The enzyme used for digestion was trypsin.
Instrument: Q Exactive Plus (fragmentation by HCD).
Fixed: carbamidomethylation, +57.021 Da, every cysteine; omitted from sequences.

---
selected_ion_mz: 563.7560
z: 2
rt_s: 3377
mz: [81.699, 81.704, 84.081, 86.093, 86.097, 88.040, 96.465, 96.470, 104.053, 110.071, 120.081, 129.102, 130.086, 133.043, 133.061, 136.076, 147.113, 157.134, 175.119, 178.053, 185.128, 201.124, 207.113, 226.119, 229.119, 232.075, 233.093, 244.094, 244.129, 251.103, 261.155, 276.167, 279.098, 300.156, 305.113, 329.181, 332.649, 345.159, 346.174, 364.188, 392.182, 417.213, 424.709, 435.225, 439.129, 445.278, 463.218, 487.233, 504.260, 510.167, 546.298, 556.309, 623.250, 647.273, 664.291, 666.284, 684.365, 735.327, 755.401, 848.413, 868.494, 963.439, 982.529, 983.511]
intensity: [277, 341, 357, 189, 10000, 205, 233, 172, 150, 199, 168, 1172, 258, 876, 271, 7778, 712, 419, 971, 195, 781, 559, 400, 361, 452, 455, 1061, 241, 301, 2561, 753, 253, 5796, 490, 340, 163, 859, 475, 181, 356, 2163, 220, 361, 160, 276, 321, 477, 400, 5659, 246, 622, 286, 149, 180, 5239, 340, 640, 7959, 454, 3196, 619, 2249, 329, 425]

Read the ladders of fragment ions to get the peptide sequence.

Precursor record: m/z 563.7560 | charge 2+ | neutral mass 1125.497 Da.

From the C-terminus, the y series, with water plus one proton (19.018) as its origin:
y1 175.119: +156.101 = R
y2 276.167: +101.048 = T
y4 504.260: +228.093 = perhaps D + L/I, or E + V, or M + P, or N + N (order unknown)
y5 664.291: +160.031 = C(+57.02)
y6 735.327: +71.036 = A
y7 848.413: +113.086 = L/I
y8 963.439: +115.026 = D
From the end of the y ladder to the whole peptide (MH+): 163.07 = Y

In the b series, reading runs from the N-terminus and begins at a proton (1.007):
b2 279.098: +278.091 = perhaps D + Y, or F + M, or M + M(+15.99) (order unknown)
b3 392.182: +113.084 = L/I
b4 463.218: +71.036 = A
b5 623.250: +160.032 = C(+57.02)

These steps get as far as YDLAC{228.093}TR, leaving the gaps open. L is written for L/I.

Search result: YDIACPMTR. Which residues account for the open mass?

PM accounts for the 228.093 gap (calc. 228.093).
Its calculated mass is 1125.495 Da, and the precursor gives 1125.497.

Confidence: confident
Matched peaks:
175.119,y1
276.167,y2
504.260,y4
664.291,y5
332.649,y5(2+)
735.327,y6
848.413,y7
424.709,y7(2+)
963.439,y8
279.098,b2
392.182,b3
463.218,b4
623.250,b5
487.233,y4-NH3
251.103,a2
364.188,a3
435.225,a4
157.134,IA-CO internal
185.128,IA internal
201.124,DI-CO internal
229.119,DI internal
232.075,AC internal
300.156,DIA internal
345.159,IAC internal
86.097,imm(L/I)
88.040,imm(D)
104.053,imm(M)
133.043,imm(C(cam))
136.076,imm(Y)